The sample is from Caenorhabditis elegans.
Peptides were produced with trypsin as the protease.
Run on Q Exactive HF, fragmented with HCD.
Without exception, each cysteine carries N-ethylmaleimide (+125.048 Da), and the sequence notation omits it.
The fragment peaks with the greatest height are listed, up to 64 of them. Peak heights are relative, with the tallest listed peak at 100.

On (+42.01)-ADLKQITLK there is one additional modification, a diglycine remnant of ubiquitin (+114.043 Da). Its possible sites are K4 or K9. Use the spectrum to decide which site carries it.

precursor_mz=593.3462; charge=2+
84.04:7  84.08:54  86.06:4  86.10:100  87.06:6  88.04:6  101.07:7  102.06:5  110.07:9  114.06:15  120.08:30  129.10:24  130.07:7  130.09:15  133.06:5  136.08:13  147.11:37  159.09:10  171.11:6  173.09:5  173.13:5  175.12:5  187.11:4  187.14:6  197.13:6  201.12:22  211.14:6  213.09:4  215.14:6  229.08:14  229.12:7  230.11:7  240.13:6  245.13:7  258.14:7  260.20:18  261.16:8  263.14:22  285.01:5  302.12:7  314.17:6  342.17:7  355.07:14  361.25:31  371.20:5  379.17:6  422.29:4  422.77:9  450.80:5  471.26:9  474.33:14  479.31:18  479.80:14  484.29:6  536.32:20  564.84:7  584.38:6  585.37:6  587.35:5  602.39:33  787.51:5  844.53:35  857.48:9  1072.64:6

The signal assigned to y1 at 147.11, y3 at 361.25 and y5 at 602.39 is compatible with K4 and not with K9. Modified at K4: (+42.01)-ADLK(+114.04)QITLK.

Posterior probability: 99%
Fragment assignments: 147.11: y1, 260.20: y2, 361.25: y3, 474.33: y4, 602.39: y5, 844.53: y6, 422.77: y6²⁺, 479.31: y7²⁺, 1072.64: y8, 114.06: b1, 229.08: b2, 342.17: b3, 129.10: y1-H2O, 130.09: y1-NH3, 584.38: y5-H2O, 585.37: y5-NH3, 86.06: a1, 314.17: a3, 187.14: internal IT-CO, 197.13: internal IT-H2O, 201.12: internal DL-CO, 215.14: internal IT, 229.12: internal DL, 371.20: internal K(+114.04)Q, 471.26: internal DLK(+114.04), 484.29: internal LK(+114.04)Q, 84.04: imm Q-NH3, 84.08: imm K-NH3, 86.10: imm L/I, 88.04: imm D, 101.07: imm Q